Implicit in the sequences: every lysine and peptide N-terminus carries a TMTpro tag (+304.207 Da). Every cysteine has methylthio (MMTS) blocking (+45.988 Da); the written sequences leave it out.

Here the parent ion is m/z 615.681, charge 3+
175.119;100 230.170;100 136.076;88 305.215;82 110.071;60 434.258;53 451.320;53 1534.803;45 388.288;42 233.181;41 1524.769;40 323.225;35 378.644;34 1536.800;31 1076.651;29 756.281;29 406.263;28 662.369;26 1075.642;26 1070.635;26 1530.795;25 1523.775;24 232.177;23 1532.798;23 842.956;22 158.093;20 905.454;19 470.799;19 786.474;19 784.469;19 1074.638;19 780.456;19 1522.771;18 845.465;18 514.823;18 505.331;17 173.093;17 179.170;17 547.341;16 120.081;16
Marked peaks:
175.12: y1 +R
470.80: y5²⁺
434.26: b1 +E
547.34: b2 +I
662.37: b3 +D
905.45: b5 +QD
158.09: y1-NH3
406.26: a1
136.08: imm(Y)
305.22: tag ion
Proposed sequence: EIDQDKYAVR (confidence 99%)
Modified residues: only the fixed ones | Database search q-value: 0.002 | Precursor neutral mass: 1844.021 Da | Specificity: one end was not made by the enzyme | Order not shown by the fragments: Q4-D5, K6-V9

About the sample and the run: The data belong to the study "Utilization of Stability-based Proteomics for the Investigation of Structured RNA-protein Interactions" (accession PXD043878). Sample species: Homo sapiens. Recorded for this sample: strain: LNCaP; material: nuclear lysate. The proteins were cleaved with trypsin. Mass spectrometer: Orbitrap Exploris 480. Fragmentation method: HCD.